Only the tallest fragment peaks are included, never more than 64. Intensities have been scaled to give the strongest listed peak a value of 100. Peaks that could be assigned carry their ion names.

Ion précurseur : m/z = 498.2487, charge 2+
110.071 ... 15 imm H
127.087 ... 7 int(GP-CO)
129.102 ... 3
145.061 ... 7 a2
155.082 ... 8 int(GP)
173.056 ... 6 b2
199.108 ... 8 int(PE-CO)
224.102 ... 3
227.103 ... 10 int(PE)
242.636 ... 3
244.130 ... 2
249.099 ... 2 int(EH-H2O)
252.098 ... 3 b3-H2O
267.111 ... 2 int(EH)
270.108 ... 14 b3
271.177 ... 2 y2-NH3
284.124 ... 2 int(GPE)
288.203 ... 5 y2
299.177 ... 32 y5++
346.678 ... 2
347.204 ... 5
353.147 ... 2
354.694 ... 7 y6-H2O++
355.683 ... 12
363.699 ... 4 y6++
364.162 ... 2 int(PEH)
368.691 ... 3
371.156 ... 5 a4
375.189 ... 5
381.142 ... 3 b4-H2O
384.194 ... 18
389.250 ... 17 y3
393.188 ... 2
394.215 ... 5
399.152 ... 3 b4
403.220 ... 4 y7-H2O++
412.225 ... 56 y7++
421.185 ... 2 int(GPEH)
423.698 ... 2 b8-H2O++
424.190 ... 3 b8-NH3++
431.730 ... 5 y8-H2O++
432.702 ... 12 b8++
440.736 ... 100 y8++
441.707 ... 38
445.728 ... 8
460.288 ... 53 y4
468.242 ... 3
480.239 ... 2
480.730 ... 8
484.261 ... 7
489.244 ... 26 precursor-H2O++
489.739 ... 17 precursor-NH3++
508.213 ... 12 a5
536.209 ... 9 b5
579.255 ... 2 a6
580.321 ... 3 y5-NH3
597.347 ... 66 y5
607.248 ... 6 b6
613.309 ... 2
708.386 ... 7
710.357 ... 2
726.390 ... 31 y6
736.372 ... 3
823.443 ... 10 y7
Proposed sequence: DGPEHATRL (confidence 0.99)
Mods: none | Monoisotopic mass: 994.4832 Da | Precursor mass error: -0.4 ppm | Bond coverage: 8 of 8 | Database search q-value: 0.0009 | Organism: Homo sapiens | Peptide ends: one end was not made by the enzyme

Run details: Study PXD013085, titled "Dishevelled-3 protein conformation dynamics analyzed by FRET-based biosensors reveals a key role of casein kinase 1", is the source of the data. The sample derives from Homo sapiens. FLAG-DVL3 immunoprecipitation from HEK293, SDS-PAGE band excision, trypsin then chymotrypsin digestion; 1/10 analysed directly, rest TiO2 phosphopeptide-enriched; nanoLC C18 65 min gradient, Orbitrap Elite or Fusion Lumos, DDA HCD. The sample: strain: HEK293; material: immunoprecipitated FLAG-DVL3 gel band from cells; genotype: FLAG-DVL3 overexpression; extract: in-gel trypsin/chymotrypsin digest, unenriched; method: nanoLC-MS/MS DDA HCD, 65 min gradient. The proteins underwent trypsin digestion. Fragmented using HCD.